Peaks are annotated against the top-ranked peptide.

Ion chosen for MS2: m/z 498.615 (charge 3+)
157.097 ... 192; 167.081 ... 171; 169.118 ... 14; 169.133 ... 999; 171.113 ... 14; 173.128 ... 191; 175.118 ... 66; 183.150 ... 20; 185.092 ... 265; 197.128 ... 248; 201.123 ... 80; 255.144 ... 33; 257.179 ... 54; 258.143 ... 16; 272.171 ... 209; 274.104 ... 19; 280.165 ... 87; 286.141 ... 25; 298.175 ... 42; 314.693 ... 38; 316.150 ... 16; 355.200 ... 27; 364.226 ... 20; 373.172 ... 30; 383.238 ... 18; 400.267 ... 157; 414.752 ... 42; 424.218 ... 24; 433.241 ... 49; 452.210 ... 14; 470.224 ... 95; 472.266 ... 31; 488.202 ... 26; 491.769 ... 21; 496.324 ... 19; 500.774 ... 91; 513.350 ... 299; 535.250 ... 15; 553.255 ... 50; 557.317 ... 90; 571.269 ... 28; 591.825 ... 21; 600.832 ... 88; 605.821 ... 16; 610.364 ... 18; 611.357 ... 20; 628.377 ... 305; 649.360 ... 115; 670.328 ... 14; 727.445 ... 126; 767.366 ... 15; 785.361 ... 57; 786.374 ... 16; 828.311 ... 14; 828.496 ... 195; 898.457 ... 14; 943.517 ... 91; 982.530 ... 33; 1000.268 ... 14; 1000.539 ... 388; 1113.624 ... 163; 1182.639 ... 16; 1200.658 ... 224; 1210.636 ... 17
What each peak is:
- 175.118: y1
- 272.171: y2
- 400.267: y3
- 513.350: y4
- 257.179: y4^2+
- 628.377: y5
- 314.693: y5^2+
- 727.445: y6
- 364.226: y6^2+
- 828.496: y7
- 414.752: y7^2+
- 943.517: y8
- 472.266: y8^2+
- 1000.539: y9
- 500.774: y9^2+
- 1113.624: y10
- 557.317: y10^2+
- 1200.658: y11
- 600.832: y11^2+
- 649.360: y12^2+
- 433.241: y12^3+
- 197.128: b2
- 255.144: y2-NH3
- 383.238: y3-NH3
- 496.324: y4-NH3
- 610.364: y5-H2O
- 611.357: y5-NH3
- 982.530: y9-H2O
- 491.769: y9-H2O^2+
- 1182.639: y11-H2O
- 591.825: y11-H2O^2+
- 169.133: a2
- 157.097: int PS-CO
- 167.081: int PS-H2O
- 171.113: int LG
- 173.128: int SL-CO
- 185.092: int PS
- 201.123: int SL
- 258.143: int SLG
- 274.104: int GDT
- 280.165: int PSL-H2O
- 286.141: int LGD
- 298.175: int PSL
- 316.150: int DTV
- 355.200: int PSLG
- 373.172: int SLGD
- 470.224: int PSLGD
- 571.269: int PSLGDT
Sequence: PVPSLGDTVDIKPR, confident
Calculated monoisotopic mass: 1492.8249 Da
Bonds covered: 12 of 13
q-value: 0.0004
Neutral mass: 1492.823 Da
Order taken from the database: P1-V2

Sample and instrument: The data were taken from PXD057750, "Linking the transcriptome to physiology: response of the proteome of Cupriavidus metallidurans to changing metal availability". Taxon: Cupriavidus metallidurans CH34. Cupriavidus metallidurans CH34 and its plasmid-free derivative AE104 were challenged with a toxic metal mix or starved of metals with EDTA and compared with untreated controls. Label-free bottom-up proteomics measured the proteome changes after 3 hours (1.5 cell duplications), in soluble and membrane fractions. Sample conditions: medium: Tris-buffered mineral salt medium with sodium gluconate. Digest: trypsin. Acquisition: HCD on Orbitrap Exploris 480.